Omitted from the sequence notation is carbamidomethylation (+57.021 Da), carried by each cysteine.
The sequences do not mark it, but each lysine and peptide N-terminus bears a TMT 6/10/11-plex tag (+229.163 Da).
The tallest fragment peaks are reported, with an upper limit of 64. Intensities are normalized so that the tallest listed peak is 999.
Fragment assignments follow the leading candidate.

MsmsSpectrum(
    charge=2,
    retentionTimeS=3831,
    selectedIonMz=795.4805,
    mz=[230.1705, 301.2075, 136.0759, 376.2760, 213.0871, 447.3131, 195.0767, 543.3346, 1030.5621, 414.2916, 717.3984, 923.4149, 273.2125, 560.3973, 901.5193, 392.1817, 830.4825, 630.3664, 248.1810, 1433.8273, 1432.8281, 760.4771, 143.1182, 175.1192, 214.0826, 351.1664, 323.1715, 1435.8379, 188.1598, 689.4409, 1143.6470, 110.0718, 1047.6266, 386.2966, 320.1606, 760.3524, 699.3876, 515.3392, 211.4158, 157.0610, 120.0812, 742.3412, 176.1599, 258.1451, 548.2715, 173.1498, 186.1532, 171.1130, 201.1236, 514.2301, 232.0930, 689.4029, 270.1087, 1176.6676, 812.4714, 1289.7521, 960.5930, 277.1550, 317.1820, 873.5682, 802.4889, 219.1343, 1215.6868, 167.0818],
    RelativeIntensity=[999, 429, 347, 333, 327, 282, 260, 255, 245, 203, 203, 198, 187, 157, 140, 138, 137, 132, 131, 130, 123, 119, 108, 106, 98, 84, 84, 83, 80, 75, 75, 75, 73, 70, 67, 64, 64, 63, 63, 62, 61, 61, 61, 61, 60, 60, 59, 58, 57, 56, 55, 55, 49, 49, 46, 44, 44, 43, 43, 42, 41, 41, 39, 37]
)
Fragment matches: 201.12 = internal SL; 230.17 = whole tag; 273.21 = a1; 301.21 = b1; 376.28 = y1; 386.30 = a2; 414.29 = b2; 447.31 = y2; 515.34 = a3; 543.33 = b3; 560.40 = y3; 630.37 = b4; 689.40 = a5; 689.44 = y4; 699.39 = b5-H2O; 717.40 = b5; 760.48 = y5; 802.49 = a6; 812.47 = b6-H2O; 830.48 = b6; 873.57 = y6; 901.52 = b7; 960.59 = y7; 1030.56 = b8; 1047.63 = y8; 1143.65 = b9; 1176.67 = y9; 1289.75 = y10
Putative IDs:
#1 ALESSLAEIAK	99%
Mods: only the fixed ones
Monoisotopic mass: 1588.9442 Da
Precursor mass error: +1.4 ppm
Intensity explained: 57%
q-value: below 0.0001
Protein's organism: Synechococcus elongatus

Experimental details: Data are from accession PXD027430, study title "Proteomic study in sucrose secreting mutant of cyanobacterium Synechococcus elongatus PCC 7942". Source species: Synechococcus elongatus PCC 7942 = FACHB-805. Conditions of this sample: strain: PCC 7942. The proteins underwent trypsin digestion. Measured on Q Exactive HF.